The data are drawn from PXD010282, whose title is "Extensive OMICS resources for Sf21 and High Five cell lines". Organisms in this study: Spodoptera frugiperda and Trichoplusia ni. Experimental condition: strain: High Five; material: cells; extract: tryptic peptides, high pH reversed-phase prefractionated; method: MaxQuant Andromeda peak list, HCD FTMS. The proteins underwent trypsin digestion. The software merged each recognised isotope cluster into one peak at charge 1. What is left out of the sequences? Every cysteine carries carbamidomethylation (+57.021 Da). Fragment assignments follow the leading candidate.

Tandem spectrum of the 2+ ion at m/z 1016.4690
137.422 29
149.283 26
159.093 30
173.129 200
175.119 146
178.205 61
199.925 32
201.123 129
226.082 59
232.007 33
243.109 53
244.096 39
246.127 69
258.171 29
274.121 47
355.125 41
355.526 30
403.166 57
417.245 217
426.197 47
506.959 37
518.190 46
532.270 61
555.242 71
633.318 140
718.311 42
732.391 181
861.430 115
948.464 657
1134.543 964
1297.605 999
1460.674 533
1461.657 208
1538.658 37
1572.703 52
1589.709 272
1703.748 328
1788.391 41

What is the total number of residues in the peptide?
Peptide length = 16 residues.

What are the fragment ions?
- 175.119: y1
- 417.245: y3
- 532.270: y4
- 633.318: y5
- 732.391: y6
- 861.430: y7
- 948.464: y8
- 1134.543: y9
- 1297.605: y10
- 1460.674: y11
- 1589.709: y12
- 1703.748: y13
- 201.123: b2
- 426.197: b4-17
- 555.242: b5-17
- 718.311: b6-17
- 173.129: a2
- 243.109: internal-QN
- 274.121: internal-WS
- 159.093: imm. W

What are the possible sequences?
SLQNEYYWSEVTDLER
Match probability: 99%